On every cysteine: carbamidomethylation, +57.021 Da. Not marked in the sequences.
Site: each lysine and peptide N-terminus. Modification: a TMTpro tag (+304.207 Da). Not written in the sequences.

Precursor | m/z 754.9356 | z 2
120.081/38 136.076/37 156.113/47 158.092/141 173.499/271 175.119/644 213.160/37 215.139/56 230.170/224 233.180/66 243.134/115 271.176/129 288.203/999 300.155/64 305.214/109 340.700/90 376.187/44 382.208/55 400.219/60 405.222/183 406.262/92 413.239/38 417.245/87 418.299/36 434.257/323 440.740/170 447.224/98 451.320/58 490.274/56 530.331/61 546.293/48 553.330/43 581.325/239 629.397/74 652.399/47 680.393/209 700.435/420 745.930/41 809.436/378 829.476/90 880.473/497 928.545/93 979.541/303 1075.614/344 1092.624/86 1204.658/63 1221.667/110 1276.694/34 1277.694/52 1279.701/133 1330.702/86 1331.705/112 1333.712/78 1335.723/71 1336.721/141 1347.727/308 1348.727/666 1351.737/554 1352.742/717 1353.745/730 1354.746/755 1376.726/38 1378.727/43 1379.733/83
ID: EFVEAVLELR
ID confidence: 0.99
PTMs: only the fixed ones
Error: -0.3 ppm
Matched intensity: 50%
Cleavages seen: 9 of 9
Protein: Core histone macro-H2A.1 (Macroh2a1, Q02874)
Location: 236-245
Species: Rattus norvegicus
Measured neutral mass: 1507.857 Da
Peaks accounted for:
ion	m/z
immonium F	120.08
y1-NH3	158.09
y1	175.12
int(VL)	213.16
int(LE-CO)	215.14
int(LE)	243.13
y2-NH3	271.18
y2	288.20
int(VEA)	300.16
whole tag	305.21
int(FVE)	376.19
y3-NH3	400.22
a1	406.26
int(EAVL)	413.24
y3	417.25
b1	434.26
int(FVEA)	447.22
y4	530.33
a2	553.33
b2	581.33
y5	629.40
a3	652.40
b3	680.39
y6	700.44
p-H2O²⁺	745.93
b4	809.44
y7	829.48
b5	880.47
y8	928.55
b6	979.54
y9	1075.61
b7	1092.62
b8	1221.67

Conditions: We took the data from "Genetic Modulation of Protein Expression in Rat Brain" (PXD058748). Material from Rattus norvegicus was analysed. Sample details: material: whole brain. The digestion used trypsin. The fragmentation method was HCD, and the measurements were made on Orbitrap Fusion.